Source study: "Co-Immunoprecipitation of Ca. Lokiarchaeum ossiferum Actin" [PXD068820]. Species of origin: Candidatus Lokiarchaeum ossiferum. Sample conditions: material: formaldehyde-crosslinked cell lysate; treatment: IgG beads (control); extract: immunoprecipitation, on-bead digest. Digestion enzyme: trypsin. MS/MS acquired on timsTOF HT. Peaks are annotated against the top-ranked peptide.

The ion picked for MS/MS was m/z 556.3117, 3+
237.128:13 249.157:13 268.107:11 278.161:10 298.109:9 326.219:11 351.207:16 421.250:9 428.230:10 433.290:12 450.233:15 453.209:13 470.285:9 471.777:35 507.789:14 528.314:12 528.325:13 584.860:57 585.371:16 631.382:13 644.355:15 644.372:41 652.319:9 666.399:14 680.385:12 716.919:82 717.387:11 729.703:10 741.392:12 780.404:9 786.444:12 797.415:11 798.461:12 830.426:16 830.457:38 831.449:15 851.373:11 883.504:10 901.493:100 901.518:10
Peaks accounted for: 716.919 y13^2+ | 584.860 y11^2+ | 471.777 y9^2+ | 351.207 y6^2+ | 666.399 y12^2+ | 528.325 y10^2+ | 741.392 y7-17 | 798.461 y14^2+
Rank 1: AYTYILALGAEGLRR (99%)
Monoisotopic mass: 1665.9202 Da; Mass error: -4.2 ppm; Cleavages seen: 7 of 14; Protein's organism: Candidatus Lokiarchaeum; Neutral mass: 1665.913 Da; Residues the ladder does not order: A7-G9, A10-R15